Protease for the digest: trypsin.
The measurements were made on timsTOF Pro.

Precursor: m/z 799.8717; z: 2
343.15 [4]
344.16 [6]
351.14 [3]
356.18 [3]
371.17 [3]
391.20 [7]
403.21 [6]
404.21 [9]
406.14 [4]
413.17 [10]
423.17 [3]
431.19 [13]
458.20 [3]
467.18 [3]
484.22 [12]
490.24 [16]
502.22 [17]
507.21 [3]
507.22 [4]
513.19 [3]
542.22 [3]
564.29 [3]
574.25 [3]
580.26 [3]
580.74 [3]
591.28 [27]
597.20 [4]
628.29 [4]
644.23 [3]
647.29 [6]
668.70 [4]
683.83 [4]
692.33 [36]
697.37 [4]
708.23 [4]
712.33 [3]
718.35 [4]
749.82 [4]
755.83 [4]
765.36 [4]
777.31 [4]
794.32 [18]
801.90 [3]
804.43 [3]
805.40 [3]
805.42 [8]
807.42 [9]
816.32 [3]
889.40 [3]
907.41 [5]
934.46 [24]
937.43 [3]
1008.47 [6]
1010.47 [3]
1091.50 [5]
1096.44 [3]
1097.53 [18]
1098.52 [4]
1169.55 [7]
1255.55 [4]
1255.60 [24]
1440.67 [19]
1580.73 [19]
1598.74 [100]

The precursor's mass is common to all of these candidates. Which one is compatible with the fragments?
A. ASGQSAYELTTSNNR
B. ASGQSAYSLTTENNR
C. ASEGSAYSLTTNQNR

A, that is, ASGQSAYELTTSNNR.

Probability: 99%
Marked peaks:
- y3, 403.21
- y4, 490.24
- y5, 591.28
- y6, 692.33
- y7, 805.42
- y8, 934.46
- y9, 1097.53
- y11, 1255.60
- y11^2+, 628.29
- y13, 1440.67
- b4, 344.16
- b5, 431.19
- b6, 502.22
- b8, 794.32
- b9, 907.41
- b10, 1008.47
- y5-NH3, 574.25
- y12-NH3^2+, 683.83
- y13-NH3^2+, 712.33
- b5-H2O, 413.17
- b6-H2O, 484.22
- b7-H2O, 647.29
- b8-NH3, 777.31
- b9-H2O, 889.40
- b11-H2O, 1091.50
- prec, 1598.74